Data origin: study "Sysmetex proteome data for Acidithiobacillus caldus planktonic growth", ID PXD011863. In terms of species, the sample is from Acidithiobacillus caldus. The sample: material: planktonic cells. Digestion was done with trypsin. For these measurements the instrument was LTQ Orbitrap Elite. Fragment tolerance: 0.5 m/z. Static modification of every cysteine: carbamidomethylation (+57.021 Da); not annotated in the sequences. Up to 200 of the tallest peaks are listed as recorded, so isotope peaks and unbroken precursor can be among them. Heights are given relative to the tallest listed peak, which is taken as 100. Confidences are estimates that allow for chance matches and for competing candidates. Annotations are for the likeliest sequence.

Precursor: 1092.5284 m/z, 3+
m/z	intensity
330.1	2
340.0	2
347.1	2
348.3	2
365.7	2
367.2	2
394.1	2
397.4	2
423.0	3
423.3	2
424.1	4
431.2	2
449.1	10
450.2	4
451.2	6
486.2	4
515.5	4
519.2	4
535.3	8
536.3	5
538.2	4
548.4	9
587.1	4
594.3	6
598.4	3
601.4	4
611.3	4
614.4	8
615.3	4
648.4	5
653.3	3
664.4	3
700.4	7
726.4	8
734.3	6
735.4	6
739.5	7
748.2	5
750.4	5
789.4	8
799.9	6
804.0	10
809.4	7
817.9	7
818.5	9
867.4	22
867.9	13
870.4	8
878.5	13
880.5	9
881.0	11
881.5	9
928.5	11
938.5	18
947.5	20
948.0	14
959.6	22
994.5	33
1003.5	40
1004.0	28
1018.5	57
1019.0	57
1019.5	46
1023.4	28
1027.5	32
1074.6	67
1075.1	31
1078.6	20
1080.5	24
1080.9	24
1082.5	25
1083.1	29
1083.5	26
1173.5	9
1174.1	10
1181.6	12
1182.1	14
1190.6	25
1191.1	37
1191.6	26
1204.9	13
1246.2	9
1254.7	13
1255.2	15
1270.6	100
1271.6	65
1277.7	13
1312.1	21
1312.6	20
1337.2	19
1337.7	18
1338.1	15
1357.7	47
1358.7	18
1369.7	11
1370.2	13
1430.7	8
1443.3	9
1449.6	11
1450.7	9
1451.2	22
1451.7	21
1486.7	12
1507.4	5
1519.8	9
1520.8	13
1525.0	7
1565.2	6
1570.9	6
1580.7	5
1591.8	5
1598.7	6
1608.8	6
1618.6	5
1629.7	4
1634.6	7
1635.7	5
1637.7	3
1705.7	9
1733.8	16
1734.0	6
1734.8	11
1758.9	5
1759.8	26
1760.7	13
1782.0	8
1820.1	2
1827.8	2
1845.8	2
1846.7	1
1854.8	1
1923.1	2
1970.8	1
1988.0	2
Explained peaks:
535.3 → y5
664.4 → y6 +E
928.5 → y8 +TY
1173.5 → y11 +ASS
1270.6 → y12 +P
1357.7 → y13 +S
1608.8 → y15 +NH
1190.6 → y22++
1254.7 → y23++ +K
1312.1 → y24++ +D
1369.7 → y25++ +N(deam)
1451.2 → y26++ +Y
1486.7 → y27++ +A
538.2 → b5
653.3 → b6 +N(deam)
1520.8 → b14
1782.0 → b16 +FN
1003.5 → b18++ +HS
1565.2 → b29++
431.2 → y4-NH3
809.4 → y7-H2O
750.4 → b7-H2O
1988.0 → b18-H2O
994.5 → b18-H2O++
878.5 → y16++ or b8-H2O
1078.6 → b20-H2O++ or a10
1271.6 → y12 M+1
1358.7 → y13 M+1
Assignment: GVFAYN(deam)DKPLVSIDFNHSPASSTYESSLTK
Estimated probability: 0.50
Lower-ranked matches: GVFAYNDKPLVSIDFN(deam)HSPASSTYESSLTK (prob. 0.25); none of these (prob. 0.25)
Localization is not certain.